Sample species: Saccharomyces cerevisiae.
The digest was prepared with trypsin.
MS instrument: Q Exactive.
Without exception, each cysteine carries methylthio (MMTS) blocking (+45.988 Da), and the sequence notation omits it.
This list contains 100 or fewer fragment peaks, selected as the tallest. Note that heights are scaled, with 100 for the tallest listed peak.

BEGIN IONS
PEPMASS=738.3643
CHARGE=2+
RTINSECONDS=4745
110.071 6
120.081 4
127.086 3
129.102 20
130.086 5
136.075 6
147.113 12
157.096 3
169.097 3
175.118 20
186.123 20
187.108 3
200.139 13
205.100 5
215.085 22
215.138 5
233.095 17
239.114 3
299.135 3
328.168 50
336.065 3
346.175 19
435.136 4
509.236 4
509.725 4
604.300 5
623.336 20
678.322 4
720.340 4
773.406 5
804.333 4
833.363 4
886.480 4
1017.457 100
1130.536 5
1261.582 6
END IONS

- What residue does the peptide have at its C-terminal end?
  Arginine (R)

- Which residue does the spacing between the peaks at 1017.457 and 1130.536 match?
  Peak-to-peak difference 113.079; matches leucine or isoleucine (L/I), residue mass 113.084.

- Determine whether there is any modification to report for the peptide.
  Negative.

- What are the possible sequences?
  MTILPSNDNSVER
Probability correct: 0.99

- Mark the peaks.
  internal SV-H2O = 169.097; y1 = 175.118; internal SV = 187.108; a2 = 205.100; b2-H2O = 215.085; internal TI = 215.138; b2 = 233.095; internal PSN = 299.135; b3-H2O = 328.168; b3 = 346.175; y9++ = 509.236; y5 = 604.300; y7 = 833.363; y9 = 1017.457; y10 = 1130.536